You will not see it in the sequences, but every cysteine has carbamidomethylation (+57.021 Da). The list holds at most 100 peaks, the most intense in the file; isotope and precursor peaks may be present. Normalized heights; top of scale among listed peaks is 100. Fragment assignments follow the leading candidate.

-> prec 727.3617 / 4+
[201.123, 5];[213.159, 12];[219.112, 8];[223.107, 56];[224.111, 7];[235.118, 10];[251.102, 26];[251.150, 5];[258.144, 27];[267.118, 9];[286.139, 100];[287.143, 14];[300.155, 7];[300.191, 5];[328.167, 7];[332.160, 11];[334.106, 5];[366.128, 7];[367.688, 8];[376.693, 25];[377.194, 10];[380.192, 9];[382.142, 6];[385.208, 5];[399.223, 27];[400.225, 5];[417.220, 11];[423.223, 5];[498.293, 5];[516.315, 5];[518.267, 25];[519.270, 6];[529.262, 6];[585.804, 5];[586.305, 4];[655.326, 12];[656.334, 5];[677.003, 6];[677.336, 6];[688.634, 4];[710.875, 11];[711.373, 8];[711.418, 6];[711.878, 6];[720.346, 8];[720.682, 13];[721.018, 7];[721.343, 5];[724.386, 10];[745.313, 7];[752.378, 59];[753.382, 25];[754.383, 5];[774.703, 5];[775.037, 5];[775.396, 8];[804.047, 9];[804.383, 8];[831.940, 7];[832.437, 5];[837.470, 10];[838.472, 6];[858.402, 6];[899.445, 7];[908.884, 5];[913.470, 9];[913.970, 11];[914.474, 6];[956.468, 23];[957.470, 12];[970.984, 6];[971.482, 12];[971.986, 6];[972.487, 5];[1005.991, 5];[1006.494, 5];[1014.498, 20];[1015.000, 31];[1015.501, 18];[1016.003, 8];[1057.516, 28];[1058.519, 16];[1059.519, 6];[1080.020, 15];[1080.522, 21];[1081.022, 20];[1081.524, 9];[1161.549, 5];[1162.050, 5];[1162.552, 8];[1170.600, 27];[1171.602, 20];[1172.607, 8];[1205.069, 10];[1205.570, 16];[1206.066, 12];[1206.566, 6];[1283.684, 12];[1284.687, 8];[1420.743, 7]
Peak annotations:
417.220 → y4
518.267 → y5 +T
655.326 → y6 +H
328.167 → y6++
219.112 → y6+++
752.378 → y7 +P
376.693 → y7++
899.445 → y8 +F
956.468 → y9 +G
1057.516 → y10 +T
529.262 → y10++
1170.600 → y11 +L
585.804 → y11++
1283.684 → y12 +L
1420.743 → y13 +H
710.875 → y13++
775.396 → y14++ +E
831.940 → y15++ +L
913.470 → y16++ +Y
970.984 → y17++ +D
1014.498 → y18++ +S
1080.020 → y19++ +M
720.346 → y19+++
1161.549 → y20++ +Y
774.703 → y20+++
1205.069 → y21++ +S
286.139 → b3 +DGI
399.223 → b4 +L
498.293 → b5 +V
367.688 → y7-H2O++
1005.991 → y18-NH3++
258.144 → a3
213.159 → internal LV
223.107 → internal SY-CO
235.118 → internal PH
251.102 → internal SY
251.150 → internal HL
300.191 → internal LVS
334.106 → internal MSD
366.128 → internal SDY
380.192 → internal LEH
382.142 → internal SYM
224.111 → internal SY-CO 13C
287.143 → b3 13C
377.194 → y7++ 13C
400.225 → b4 13C
519.270 → y5 13C
586.305 → y11++ 13C
656.334 → y6 13C
711.373 → y13++ 13C
711.878 → y13++ 13C2
720.682 → y19+++ 13C
721.018 → y19+++ 13C2
753.382 → y7 13C
754.383 → y7 13C2
775.037 → y20+++ 13C
832.437 → y15++ 13C
913.970 → y16++ 13C
914.474 → y16++ 13C2
957.470 → y9 13C
971.482 → y17++ 13C
971.986 → y17++ 13C2
972.487 → y17++ 13C3
1006.494 → y18-NH3++ 13C
1015.000 → y18++ 13C
1015.501 → y18++ 13C2
1016.003 → y18++ 13C3
1058.519 → y10 13C
1059.519 → y10 13C2
1080.522 → y19++ 13C
1081.022 → y19++ 13C2
1081.524 → y19++ 13C3
1162.050 → y20++ 13C
1162.552 → y20++ 13C2
1171.602 → y11 13C
1172.607 → y11 13C2
1205.570 → y21++ 13C
1206.066 → y21++ 13C2
1206.566 → y21++ 13C3
1284.687 → y12 13C
Ranking:
1. DGILVSYMSDYLEHLLTGFPHTANGR | 99%
Theoretical neutral mass: 2905.4069 Da
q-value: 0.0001
Organism: Coprothermobacter proteolyticus
Precursor neutral mass: 2905.418 Da
Order not fixed by the main ion series: D1-I3, A23-R26

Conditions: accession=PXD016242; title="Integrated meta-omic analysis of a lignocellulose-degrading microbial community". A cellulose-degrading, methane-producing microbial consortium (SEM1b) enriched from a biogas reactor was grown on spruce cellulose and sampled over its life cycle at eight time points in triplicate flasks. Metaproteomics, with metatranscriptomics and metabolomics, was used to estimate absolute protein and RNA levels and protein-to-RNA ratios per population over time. Recorded for this sample: organism: SEM1b microbial consortium (Ruminiclostridium thermocellum, Coprothermobacter proteolyticus, Methanothermobacter thermautotrophicus and others); material: cells from culture; medium: spruce cellulose medium; time: 18 h. Digestion: trypsin. Acquired on Q Exactive with HCD.